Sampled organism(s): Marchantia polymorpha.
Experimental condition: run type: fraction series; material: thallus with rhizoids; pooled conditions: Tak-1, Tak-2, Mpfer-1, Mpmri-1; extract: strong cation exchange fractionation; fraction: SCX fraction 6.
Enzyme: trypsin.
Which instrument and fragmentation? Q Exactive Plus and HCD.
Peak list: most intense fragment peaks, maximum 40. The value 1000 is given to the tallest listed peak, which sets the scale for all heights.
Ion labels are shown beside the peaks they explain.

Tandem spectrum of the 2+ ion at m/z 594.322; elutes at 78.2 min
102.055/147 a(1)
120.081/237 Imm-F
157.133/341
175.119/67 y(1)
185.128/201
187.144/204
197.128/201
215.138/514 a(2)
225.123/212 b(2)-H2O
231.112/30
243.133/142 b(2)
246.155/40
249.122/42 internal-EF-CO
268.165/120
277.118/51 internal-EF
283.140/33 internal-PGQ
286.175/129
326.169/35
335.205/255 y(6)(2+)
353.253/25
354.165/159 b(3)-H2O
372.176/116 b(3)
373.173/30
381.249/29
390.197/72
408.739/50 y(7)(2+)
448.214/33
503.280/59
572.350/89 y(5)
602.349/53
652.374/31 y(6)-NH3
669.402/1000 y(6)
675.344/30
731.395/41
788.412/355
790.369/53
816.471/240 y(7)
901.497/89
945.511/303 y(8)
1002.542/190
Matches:
#1 EIEFPGQVLR | 0.99
Mods: none
Monoisotopic mass: 1186.6346 Da
Intensity explained: 61%
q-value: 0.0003
Taxon: Marchantia polymorpha
Neutral mass: 1186.629 Da
Residues the ladder does not order: E1-I2, G6-L9